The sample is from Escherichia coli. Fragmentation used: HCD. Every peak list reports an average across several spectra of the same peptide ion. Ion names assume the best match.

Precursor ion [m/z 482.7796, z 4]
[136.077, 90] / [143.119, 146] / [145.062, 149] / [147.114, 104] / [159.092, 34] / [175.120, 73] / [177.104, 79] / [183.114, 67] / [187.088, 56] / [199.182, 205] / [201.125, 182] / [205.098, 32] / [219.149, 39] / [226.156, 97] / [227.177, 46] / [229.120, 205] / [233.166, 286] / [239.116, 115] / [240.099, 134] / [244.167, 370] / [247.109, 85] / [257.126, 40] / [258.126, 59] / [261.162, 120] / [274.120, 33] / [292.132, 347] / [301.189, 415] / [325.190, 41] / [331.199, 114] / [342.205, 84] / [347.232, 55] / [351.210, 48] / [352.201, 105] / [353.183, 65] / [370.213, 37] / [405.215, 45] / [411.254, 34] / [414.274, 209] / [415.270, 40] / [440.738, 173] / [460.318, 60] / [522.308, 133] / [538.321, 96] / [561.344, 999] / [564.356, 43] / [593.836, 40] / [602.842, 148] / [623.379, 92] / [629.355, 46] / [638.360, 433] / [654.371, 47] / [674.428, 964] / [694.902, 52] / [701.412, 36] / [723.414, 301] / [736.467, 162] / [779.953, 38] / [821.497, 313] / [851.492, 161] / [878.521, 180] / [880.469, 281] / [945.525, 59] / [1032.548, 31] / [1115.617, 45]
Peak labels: y(1) 147.114 | y(2) 244.167 | y(3) 331.199 | y(9)^2 538.321 | y(10)^2 602.842 | y(11)^2 638.360 | y(12)^2 694.902 | y(13)^2 723.414 | y(14)^2 779.953 | b(2) 257.126 | b(3) 370.213 | y(2)-H2O 226.156 | y(10)-H2O^2 593.836 | y(11)-H2O^2 629.355 | b(2)-H2O 239.116 | b(2)-NH3 240.099 | b(3)-H2O 352.201 | b(3)-NH3 353.183 | b(5)-H2O 522.308
Putative IDs: {"QQIIGLAEVRDVFKSPK": "secure"}
Modifications: none
Elemental formula: C87H146N24O25
Intensity explained: 26%
Cleavages seen: 10 of 16
From protein: Translation initiation factor IF-2 (infB, P0A705)
Position in protein: 792-808
Order taken from the database: V9-K14